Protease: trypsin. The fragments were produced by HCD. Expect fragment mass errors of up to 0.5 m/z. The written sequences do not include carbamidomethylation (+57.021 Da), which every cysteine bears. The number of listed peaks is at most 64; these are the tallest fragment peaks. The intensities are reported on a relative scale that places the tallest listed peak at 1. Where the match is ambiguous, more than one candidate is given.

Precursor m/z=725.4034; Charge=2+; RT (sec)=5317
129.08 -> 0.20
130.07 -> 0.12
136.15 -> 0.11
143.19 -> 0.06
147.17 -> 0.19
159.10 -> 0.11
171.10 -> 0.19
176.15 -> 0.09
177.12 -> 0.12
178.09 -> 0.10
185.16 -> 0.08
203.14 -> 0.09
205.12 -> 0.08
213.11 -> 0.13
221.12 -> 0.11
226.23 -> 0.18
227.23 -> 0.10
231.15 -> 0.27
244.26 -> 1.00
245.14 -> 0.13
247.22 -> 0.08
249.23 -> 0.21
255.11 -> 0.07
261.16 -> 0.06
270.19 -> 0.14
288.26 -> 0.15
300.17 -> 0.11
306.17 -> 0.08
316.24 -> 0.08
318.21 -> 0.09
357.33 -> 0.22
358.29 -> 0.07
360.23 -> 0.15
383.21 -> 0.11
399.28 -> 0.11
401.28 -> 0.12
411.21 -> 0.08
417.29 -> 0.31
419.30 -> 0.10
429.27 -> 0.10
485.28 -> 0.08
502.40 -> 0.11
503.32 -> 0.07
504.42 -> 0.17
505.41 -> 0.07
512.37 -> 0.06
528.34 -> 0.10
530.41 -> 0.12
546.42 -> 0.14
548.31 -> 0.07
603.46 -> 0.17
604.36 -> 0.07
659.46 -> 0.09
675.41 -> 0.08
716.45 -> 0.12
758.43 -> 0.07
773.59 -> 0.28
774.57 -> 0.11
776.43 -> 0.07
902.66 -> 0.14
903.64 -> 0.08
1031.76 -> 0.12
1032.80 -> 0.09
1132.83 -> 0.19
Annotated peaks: [(147.17, "y1"), (244.26, "y2"), (357.33, "y3"), (504.42, "y4"), (603.46, "y5"), (773.59, "y7"), (902.66, "y8"), (1031.76, "y9"), (1132.83, "y10"), (171.10, "b2"), (318.21, "b3"), (419.30, "b4"), (548.31, "b5"), (129.08, "y1-H2O"), (226.23, "y2-H2O"), (300.17, "b3-H2O"), (401.28, "b4-H2O"), (530.41, "b5-H2O"), (659.46, "b6-H2O"), (143.19, "a2"), (358.29, "y3 isotope"), (505.41, "y4 isotope"), (604.36, "y5 isotope"), (774.57, "y7 isotope"), (903.64, "y8 isotope"), (1032.80, "y9 isotope")]
Rank 1: LGFTEEGIVFLPK, firm
PTMs: none
Formula: C70H108N14O19
Calculated mass: 1448.7915 Da
Precursor error: +0.5 ppm
Precursor neutral mass: 1448.792 Da